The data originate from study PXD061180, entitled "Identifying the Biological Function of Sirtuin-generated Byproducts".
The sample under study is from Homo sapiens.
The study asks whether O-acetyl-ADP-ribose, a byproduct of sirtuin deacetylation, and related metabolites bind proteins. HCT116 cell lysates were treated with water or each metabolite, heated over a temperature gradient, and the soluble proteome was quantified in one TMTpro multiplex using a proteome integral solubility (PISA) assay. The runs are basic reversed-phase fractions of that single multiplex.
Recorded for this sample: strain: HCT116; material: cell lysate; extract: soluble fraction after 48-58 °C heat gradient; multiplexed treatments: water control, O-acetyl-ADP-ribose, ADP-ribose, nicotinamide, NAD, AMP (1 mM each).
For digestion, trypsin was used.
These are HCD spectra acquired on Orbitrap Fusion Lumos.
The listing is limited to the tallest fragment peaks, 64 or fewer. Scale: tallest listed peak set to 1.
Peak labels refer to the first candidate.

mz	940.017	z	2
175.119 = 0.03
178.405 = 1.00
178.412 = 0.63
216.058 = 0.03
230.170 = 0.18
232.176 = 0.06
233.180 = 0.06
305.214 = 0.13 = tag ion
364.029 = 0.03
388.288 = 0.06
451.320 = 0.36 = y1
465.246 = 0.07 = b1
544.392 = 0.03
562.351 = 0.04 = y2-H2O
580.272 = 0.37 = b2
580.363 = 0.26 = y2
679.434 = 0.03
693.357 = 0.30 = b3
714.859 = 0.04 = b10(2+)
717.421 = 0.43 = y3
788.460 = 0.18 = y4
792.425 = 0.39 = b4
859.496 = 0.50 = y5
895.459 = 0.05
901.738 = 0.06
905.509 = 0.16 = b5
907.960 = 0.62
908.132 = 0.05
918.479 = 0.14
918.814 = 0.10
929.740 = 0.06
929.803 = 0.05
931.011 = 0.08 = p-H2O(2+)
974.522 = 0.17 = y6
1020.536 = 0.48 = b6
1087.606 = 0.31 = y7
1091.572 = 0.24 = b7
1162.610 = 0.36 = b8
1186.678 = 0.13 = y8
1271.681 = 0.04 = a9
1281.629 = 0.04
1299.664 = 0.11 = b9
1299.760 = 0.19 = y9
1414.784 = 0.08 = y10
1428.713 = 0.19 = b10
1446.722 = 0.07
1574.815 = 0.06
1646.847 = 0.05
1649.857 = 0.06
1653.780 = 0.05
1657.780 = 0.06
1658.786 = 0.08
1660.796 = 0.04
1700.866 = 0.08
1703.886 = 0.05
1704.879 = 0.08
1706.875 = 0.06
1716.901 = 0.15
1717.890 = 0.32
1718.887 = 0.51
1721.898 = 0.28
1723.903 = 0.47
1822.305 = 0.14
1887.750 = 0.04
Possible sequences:
  (+304.21)-C(+57.02)DLVLDAAHEK(+304.21) (0.99)
Modifications: a TMTpro tag on the N-terminus, carbamidomethylation on C1 and a TMTpro tag on K11
Molecular formula: C69[13C]14H137N17[15N]4O25S
Calculated mass: 1878.0166 Da
Explained intensity: 48%
Protein: Ataxin-2 (ATXN2, Q99700)
Location: 301-311
Order not fixed by the main ion series: none